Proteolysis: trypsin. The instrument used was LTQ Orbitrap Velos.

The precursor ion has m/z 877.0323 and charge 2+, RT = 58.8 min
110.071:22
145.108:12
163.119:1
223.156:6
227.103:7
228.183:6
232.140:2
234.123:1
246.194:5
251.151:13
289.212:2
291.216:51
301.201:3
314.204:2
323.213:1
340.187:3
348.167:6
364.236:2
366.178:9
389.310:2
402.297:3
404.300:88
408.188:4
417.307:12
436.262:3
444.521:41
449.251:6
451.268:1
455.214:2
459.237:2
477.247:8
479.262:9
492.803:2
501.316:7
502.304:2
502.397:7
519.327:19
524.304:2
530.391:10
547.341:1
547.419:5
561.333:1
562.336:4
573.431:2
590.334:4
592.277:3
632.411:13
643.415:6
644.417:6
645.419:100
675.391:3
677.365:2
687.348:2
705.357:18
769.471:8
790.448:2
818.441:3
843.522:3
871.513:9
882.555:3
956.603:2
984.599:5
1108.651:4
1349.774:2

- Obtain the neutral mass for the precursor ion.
  1752.050 Da, obtained as 2 × (m/z − 1.00728).

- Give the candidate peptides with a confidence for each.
  (+144.10)-K(+144.10)LDPELHLDIK(+144.10)
Confidence: almost certain

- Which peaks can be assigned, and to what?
  110.07 (imm. H) | 145.11 (tag ion) | 223.16 (internal LH-CO) | 227.10 (internal PE) | 251.15 (internal LH) | 291.22 (y1) | 340.19 (internal PEL) | 364.24 (internal LHL) | 366.18 (internal HLD) | 389.31 (a1) | 404.30 (y2) | 417.31 (b1) | 436.26 (b5²⁺) | 455.21 (internal LDPE) | 477.25 (internal PELH) | 479.26 (internal LHLD) | 492.80 (b6²⁺) | 501.32 (y3-H2O) | 502.30 (y3-NH3) | 502.40 (a2) | 519.33 (y3) | 530.39 (b2) | 561.33 (b7²⁺) | 590.33 (internal PELHL) | 632.41 (y4) | 645.42 (b3) | 675.39 (b9²⁺) | 705.36 (internal PELHLD) | 769.47 (y5) | 843.52 (a5) | 871.51 (b5) | 882.56 (y6) | 956.60 (a6) | 984.60 (b6) | 1108.65 (y8) | 1349.77 (b9)

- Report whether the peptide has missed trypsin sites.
  Yes; the enzyme missed 1, after K1.

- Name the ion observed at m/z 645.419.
  The annotation at m/z 645.419 is b3, which stands for the first 3 residues (KLD), charge 1+.

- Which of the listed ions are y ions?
  y1, y2, y3, y4, y5, y6 and y8.

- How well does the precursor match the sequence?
  Using the theoretical m/z of 877.0328, one obtains an error of -0.6 ppm.